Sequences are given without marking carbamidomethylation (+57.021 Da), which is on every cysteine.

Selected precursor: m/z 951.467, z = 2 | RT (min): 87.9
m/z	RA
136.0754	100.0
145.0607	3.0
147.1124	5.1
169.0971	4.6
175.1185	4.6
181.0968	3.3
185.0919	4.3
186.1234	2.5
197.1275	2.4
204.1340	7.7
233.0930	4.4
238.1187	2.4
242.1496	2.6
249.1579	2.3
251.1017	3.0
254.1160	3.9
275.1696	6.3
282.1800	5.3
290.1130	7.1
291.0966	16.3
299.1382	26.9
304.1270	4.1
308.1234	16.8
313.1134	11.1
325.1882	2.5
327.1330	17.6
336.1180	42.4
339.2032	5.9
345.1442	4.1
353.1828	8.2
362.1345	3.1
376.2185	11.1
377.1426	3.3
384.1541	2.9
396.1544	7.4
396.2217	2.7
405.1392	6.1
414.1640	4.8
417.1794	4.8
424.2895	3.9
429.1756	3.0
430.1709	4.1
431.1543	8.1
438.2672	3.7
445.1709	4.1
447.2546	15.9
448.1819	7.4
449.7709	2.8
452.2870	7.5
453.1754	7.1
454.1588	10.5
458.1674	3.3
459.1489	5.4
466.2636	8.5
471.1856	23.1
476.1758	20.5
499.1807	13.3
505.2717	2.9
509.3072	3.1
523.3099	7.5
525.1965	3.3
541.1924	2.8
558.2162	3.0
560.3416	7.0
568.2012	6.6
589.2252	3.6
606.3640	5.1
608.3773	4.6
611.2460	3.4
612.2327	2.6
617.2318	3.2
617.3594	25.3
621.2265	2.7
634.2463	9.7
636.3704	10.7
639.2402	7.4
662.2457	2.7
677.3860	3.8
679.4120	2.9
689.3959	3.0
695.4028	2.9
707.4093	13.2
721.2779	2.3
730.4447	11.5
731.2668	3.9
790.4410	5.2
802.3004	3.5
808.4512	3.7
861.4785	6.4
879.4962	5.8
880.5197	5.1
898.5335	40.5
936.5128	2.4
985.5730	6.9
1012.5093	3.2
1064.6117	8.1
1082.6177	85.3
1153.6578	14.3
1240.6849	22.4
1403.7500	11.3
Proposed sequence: N[Deamidated]GYYYSAPSPALGLATAGK
Chance of being right: 98%
PTMs: deamidation on N1; Monoisotopic mass: 1900.9207 Da; Share of listed intensity explained: 68%; Backbone bonds with an ion: 15 of 18; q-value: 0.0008; Stretches of unproven order: N1-Y3, P10-A11
Peak identities: y(1) 147.1124 | y(2) 204.1340 | y(3) 275.1696 | y(4) 376.2185 | y(5) 447.2546 | y(6) 560.3416 | y(7) 617.3594 | y(8) 730.4447 | y(10) 898.5335 | y(10)^2 449.7709 | y(11) 985.5730 | y(12) 1082.6177 | y(13) 1153.6578 | y(14) 1240.6849 | y(15) 1403.7500 | b(3) 336.1180 | b(4) 499.1807 | b(5) 662.2457 | y(2)-H2O 186.1234 | y(10)-H2O 880.5197 | y(12)-H2O 1064.6117 | b(6)-H2O 731.2668 | b(7)-H2O 802.3004 | a(2) 145.0607 | a(3) 308.1234 | a(4) 471.1856 | a(5) 634.2463 | internal AP 169.0971 | internal PS 185.0919 | internal YS-H2O 233.0930 | internal ALG 242.1496 | internal YS 251.1017 | internal PAL 282.1800 | internal YY-CO 299.1382 | internal YY 327.1330 | internal PALG 339.2032 | internal APSP 353.1828 | internal GYY 384.1541 | internal YYS-H2O 396.1544 | internal YYS 414.1640 | internal PALGL 452.2870 | internal PSPAL 466.2636 | imm Y 136.0754

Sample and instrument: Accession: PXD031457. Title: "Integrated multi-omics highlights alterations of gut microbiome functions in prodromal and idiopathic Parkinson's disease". Recorded for this sample: organism: human gut metagenome; material: feces. Proteins were proteolysed with trypsin. What were the spectra measured on? Q Exactive HF.